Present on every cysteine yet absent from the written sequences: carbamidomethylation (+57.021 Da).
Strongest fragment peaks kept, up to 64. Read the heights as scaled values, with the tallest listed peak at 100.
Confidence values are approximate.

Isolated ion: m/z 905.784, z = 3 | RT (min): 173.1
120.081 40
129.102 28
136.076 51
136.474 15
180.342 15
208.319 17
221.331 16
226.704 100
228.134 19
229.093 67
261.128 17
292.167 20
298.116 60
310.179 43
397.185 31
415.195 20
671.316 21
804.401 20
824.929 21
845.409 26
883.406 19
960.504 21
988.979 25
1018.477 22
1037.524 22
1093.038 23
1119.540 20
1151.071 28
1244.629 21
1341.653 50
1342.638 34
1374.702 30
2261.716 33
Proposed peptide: NNSVVQVLLAAGADPNLGDDFSSVYK and a sodium ion in place of a proton (+21.982 Da), position not fixed by the fragments
Conf.: 40%
Observed mass: 2714.330 Da
Peak annotations: 310.179 y2 +YK | 845.409 y7 | 1341.653 y12 | 671.316 y12^2+ | 1037.524 y20^2+ | 1151.071 y22^2+ +VQ | 229.093 b2 +NN | 415.195 b4 +SV | 1374.702 b14 | 129.102 y1-H2O | 292.167 y2-H2O | 1093.038 y21-NH3^2+ | 298.116 b3-H2O | 397.185 b4-H2O | 228.134 int. VQ | 120.081 imm(F) | 136.076 imm(Y)

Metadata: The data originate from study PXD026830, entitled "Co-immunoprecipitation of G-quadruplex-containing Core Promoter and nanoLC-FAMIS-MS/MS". The biological source of the sample is Homo sapiens. The proteins were cleaved with trypsin. MS2 spectra: HCD, acquired on Orbitrap Exploris 480.